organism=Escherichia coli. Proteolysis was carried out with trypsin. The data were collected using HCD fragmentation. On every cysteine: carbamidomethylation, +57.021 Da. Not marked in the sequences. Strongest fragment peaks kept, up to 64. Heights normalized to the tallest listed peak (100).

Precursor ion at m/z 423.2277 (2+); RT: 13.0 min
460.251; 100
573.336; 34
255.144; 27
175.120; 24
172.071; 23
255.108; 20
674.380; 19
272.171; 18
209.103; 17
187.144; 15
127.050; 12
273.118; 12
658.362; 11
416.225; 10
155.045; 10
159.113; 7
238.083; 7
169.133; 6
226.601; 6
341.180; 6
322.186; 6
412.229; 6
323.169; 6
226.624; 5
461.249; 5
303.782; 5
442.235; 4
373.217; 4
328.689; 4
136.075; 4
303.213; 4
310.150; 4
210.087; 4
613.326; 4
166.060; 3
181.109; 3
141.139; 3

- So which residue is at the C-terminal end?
  R, that is, arginine.

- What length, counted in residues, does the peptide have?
  Residues: 8.

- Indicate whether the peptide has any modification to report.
  No.

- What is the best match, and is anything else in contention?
  1. GNTISTPR, probability 99%

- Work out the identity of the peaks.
  y4 460.25, y5 573.34, y2-17 255.14, y1 175.12, b2 172.07, b3-18 255.11, y6 674.38, y2 272.17, b3 273.12, b2-17 155.05, y4-18 442.24, y3 373.22, y6-18(2+) 328.69